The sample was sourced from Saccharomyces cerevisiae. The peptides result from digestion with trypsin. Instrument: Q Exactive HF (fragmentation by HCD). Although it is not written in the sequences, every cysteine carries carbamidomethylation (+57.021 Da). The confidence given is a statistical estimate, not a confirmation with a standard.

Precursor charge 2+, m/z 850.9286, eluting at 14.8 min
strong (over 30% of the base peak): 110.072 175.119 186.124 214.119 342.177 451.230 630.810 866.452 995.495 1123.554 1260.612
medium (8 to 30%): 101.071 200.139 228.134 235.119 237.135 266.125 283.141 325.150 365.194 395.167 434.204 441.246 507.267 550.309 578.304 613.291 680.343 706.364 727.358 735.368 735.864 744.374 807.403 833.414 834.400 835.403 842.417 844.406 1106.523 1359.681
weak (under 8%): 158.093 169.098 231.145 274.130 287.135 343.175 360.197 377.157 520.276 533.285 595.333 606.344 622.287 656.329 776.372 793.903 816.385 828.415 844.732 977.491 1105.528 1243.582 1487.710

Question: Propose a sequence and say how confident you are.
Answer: NVQVHQEPYVFNAR
Assignment confidence: very high, 99%
Also possible: none in contention

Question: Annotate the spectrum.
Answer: imm Q at 101.071, imm H at 110.072, y1-NH3 at 158.093, y1 at 175.119, a2 at 186.124, internal VQ-CO at 200.139, b2 at 214.119, internal VQ at 228.134, internal VH at 237.135, internal HQ at 266.125, b3-NH3 at 325.150, b3 at 342.177, y3-NH3 at 343.175, y3 at 360.197, internal QVH at 365.194, internal HQE-H2O at 377.157, internal HQE at 395.167, b4 at 441.246, y4 at 507.267, a5 at 550.309, b5 at 578.304, y10 2+ at 630.810, y11 2+ at 680.343, b6 at 706.364, y12-H2O 2+ at 735.368, y12-NH3 2+ at 735.864, y12 2+ at 744.374, y13 2+ at 793.903, b7 at 835.403, precursor-NH3 2+ at 842.417, y7 at 866.452, y8-H2O at 977.491, y8 at 995.495, y9-NH3 at 1106.523, y9 at 1123.554, y10-NH3 at 1243.582, y10 at 1260.612, y11 at 1359.681

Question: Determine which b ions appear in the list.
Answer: b2, b3, b4, b5, b6 and b7.

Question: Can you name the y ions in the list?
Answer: y1, y3, y4, y7, y8, y9, y10, y11, y12 and y13.

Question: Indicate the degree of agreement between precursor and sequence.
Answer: The error is -0.2 ppm, given a calculated m/z of 850.9288.

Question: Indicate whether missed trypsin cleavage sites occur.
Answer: There are none.